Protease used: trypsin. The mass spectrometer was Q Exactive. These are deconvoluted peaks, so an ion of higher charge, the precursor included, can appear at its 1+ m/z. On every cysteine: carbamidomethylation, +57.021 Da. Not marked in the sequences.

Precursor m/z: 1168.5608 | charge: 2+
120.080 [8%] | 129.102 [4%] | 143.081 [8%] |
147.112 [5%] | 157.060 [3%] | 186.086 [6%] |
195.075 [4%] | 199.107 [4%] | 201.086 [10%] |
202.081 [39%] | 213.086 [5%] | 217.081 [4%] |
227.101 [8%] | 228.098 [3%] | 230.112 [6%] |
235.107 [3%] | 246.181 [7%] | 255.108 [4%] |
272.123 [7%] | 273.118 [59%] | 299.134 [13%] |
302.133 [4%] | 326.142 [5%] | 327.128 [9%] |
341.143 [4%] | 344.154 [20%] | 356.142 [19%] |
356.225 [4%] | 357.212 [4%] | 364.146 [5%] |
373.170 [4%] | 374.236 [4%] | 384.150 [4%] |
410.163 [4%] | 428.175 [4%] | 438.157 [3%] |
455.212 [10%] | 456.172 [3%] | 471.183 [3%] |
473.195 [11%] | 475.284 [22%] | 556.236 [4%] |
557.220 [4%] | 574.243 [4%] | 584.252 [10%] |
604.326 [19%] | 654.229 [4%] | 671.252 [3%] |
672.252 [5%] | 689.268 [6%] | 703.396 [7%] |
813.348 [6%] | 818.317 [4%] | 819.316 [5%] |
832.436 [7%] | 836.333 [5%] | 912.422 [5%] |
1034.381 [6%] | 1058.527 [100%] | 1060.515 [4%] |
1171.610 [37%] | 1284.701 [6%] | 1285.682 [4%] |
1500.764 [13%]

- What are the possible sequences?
  SNAAETDFSEILPEEVETQVK (confidence 99%)

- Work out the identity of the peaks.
  y1 at 147.112 | y2 at 246.181 | y3 at 374.236 | y4 at 475.284 | y5 at 604.326 | y6 at 703.396 | y7 at 832.436 | y9 at 1058.527 | y10 at 1171.610 | y11 at 1284.701 | y13 at 1500.764 | b2 at 202.081 | b3 at 273.118 | b4 at 344.154 | b5 at 473.195 | b6 at 574.243 | b7 at 689.268 | b8 at 836.333 | y1-H2O at 129.102 | y3-H2O at 356.225 | y3-NH3 at 357.212 | b3-H2O at 255.108 | b4-H2O at 326.142 | b4-NH3 at 327.128 | b5-NH3 at 456.172 | b6-H2O at 556.236 | b6-NH3 at 557.220 | b7-H2O at 671.252 | b7-NH3 at 672.252 | b8-H2O at 818.317 | b8-NH3 at 819.316 | int. AA at 143.081 | int. NA at 186.086 | int. PE-CO at 199.107 | int. AE at 201.086 | int. TD at 217.081 | int. PE at 227.101 | int. TQ at 230.112 | int. FS at 235.107 | int. AAE at 272.123 | int. AET at 302.133 | int. PEE at 356.142 | int. TDF at 364.146 | int. AAET at 373.170 | int. PEEV at 455.212 | int. PEEVE at 584.252 | imm. F at 120.080

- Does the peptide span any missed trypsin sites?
  Zero missed sites.